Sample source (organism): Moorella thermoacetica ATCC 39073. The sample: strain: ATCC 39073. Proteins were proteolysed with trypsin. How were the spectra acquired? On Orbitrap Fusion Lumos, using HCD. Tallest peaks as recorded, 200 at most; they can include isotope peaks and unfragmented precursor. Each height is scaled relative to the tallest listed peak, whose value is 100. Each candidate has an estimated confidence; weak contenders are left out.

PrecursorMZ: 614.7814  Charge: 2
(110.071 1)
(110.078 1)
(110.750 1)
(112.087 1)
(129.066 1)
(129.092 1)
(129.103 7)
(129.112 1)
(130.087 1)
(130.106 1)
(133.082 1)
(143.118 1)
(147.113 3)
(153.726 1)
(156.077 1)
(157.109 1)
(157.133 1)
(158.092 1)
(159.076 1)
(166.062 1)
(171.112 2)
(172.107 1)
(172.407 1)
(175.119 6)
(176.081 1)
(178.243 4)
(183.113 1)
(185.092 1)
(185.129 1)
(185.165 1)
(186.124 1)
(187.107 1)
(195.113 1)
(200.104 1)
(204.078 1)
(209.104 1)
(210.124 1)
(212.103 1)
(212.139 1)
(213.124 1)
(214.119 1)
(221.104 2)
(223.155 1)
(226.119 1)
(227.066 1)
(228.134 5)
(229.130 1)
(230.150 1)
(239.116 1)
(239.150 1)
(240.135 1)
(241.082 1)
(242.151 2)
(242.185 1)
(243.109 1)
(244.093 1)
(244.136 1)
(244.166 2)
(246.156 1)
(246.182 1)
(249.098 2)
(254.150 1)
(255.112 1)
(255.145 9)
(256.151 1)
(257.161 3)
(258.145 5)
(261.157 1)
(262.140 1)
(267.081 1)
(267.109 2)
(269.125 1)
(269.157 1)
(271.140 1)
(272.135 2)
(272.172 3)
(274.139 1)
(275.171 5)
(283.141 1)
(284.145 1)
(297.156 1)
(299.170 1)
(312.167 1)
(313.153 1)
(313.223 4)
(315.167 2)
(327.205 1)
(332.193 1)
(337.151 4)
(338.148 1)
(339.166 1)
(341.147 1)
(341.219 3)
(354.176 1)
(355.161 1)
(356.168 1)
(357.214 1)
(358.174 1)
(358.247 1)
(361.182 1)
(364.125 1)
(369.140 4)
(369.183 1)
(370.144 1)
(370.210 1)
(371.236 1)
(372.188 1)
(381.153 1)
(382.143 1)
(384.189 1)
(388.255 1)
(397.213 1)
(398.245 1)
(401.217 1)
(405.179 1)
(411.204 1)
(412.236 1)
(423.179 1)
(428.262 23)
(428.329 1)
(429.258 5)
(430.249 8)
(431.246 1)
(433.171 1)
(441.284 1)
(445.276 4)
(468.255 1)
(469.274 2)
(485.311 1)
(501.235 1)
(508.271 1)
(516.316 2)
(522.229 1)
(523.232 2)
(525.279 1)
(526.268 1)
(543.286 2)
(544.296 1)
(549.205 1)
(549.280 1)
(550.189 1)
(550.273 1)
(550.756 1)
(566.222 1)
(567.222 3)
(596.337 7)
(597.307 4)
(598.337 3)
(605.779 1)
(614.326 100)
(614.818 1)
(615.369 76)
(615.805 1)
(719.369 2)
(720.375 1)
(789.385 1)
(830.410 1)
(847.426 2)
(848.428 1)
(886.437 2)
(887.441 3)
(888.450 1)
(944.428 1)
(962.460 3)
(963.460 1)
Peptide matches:
1. EHDQGLSTGER [strong, 90%]
PTMs: none | Molecular formula: C48H77N17O21 | Error: +0.2 ppm | Bond coverage: 6 of 10 | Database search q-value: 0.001 | Protein: Transcriptional regulator, CarD family (Moth_2489, Q2RFL8) | Precursor neutral mass: 1227.548 Da
Fragment matches: 175.119 is y1 | 567.222 is b5 | 962.460 is y9 | 847.426 is y8 | 249.098 is b2-H2O | 719.369 is y7 | 267.109 is b2 | 158.092 is y1-NH3 | 364.125 is b3-H2O | 110.071 is imm(H) | 549.205 is b5-H2O | 830.410 is y8-NH3 | 848.428 is y8 isotope | 963.460 is y9 isotope | 720.375 is y7 isotope | 239.116 is a2 | 550.189 is b5-NH3 | 157.109 is y1-H2O | 605.779 is precursor-H2O 2+ | 361.182 is y3 | 112.087 is imm(R-NH3) | 129.112 is imm(R)